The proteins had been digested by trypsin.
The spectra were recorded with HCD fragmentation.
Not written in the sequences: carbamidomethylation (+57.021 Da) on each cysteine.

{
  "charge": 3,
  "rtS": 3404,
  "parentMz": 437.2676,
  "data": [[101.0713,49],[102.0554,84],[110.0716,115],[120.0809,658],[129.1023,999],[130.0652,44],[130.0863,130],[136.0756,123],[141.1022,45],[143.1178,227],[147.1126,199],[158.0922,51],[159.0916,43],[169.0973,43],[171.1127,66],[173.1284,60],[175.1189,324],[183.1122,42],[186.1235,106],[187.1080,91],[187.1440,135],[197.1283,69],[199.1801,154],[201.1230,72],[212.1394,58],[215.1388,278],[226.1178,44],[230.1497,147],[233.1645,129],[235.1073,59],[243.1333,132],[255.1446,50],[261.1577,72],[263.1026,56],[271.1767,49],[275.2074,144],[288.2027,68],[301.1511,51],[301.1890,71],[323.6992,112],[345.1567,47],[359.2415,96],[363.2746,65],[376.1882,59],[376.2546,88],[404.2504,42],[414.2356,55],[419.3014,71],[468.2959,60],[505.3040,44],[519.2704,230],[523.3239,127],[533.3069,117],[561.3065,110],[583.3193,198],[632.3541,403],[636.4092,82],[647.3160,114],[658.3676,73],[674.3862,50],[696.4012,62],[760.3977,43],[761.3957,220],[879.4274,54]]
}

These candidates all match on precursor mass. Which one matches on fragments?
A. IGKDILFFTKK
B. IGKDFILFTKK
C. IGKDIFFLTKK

B fits best.

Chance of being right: 99%
Peak assignments: immonium F (120.0809), y1-H2O (129.1023), y1-NH3 (130.0863), b3-H2O^2 (141.1022), a2 (143.1178), y1 (147.1126), b2 (171.1127), y2 (275.2074), internal-GKD (301.1511), internal-DFI (376.1882), y3 (376.2546), b4 (414.2356), y4 (523.3239), a5 (533.3069), b5 (561.3065), y5 (636.4092), b6 (674.3862)